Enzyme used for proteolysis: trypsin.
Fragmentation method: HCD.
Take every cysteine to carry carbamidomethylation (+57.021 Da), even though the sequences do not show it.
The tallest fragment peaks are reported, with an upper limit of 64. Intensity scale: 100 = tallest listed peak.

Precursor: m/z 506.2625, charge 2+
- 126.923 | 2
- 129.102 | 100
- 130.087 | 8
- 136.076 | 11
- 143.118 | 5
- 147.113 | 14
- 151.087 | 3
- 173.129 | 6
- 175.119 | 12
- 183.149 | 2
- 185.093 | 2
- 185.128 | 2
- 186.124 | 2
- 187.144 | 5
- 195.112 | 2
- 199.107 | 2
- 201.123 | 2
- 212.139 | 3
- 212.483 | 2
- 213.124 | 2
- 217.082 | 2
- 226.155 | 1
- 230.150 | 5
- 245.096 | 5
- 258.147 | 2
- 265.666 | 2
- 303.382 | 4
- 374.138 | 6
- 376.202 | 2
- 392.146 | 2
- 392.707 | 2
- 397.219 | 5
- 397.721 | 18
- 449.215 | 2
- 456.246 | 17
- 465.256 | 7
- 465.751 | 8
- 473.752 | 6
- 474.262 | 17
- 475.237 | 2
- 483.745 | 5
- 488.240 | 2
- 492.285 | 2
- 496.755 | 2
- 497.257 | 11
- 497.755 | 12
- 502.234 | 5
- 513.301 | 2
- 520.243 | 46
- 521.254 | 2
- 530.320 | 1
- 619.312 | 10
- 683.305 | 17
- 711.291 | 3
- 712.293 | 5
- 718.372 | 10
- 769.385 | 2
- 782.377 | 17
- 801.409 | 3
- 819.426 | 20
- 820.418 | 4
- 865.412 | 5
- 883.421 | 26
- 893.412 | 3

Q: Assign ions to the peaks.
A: 129.102 is y1-H2O | 130.087 is y1-NH3 | 136.076 is immonium Y | 147.113 is y1 | 173.129 is TV-CO internal | 201.123 is TV internal | 212.139 is b2-H2O | 213.124 is b2-NH3 | 230.150 is b2 | 245.096 is PM[Oxidation] internal | 258.147 is y2-H2O | 374.138 is PM[Oxidation]E internal | 456.246 is y4-CH4SO | 474.262 is p-CH4SO++ | 492.285 is b4 | 497.257 is p-H2O++ | 497.755 is p-NH3++ | 502.234 is y4-H2O | 520.243 is y4 | 619.312 is y5-CH4SO | 683.305 is y5 | 718.372 is y6-CH4SO | 782.377 is y6 | 801.409 is b7-CH4SO | 819.426 is y7-CH4SO | 865.412 is b7 | 883.421 is y7

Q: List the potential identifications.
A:
1. KTVYPM[Oxidation]EK - firm

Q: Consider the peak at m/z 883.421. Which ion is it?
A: The peak at m/z 883.421 belongs to y7, i.e. the last 7 residues (TVYPMEK), charge 1+.

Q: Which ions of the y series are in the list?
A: y1, y4, y5, y6 and y7.